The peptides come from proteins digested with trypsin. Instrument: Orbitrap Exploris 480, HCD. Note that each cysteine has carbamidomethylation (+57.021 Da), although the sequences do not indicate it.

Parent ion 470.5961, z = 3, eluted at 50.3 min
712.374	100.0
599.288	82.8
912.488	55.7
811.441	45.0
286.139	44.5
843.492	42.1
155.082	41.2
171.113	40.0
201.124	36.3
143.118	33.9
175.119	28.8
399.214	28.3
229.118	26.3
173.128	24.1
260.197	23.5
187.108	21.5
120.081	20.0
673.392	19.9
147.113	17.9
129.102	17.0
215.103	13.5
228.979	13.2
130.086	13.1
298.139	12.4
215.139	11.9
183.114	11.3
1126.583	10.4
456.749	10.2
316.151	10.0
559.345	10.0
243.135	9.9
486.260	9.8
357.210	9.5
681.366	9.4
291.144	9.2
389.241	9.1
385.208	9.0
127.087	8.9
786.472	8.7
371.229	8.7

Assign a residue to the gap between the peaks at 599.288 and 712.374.
The peaks are 113.086 apart, matching leucine or isoleucine (L/I) with residue mass 113.084.

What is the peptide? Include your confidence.
1) LGLDVTVLEASHR - 0.99

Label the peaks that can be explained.
143.118 (a2), 171.113 (b2), 173.128 (internal-VT-CO), 175.119 (y1), 183.114 (internal-VT-H2O), 187.108 (internal-DV-CO), 201.124 (internal-VT), 215.103 (internal-DV), 215.139 (internal-LE-CO), 229.118 (internal-LD), 243.135 (internal-LE), 286.139 (internal-GLD), 291.144 (y5-H2O++), 298.139 (internal-DVT-H2O), 316.151 (internal-DVT), 385.208 (internal-GLDV), 456.749 (y8++), 599.288 (y5), 712.374 (y6), 811.441 (y7), 912.488 (y8), 1126.583 (y10)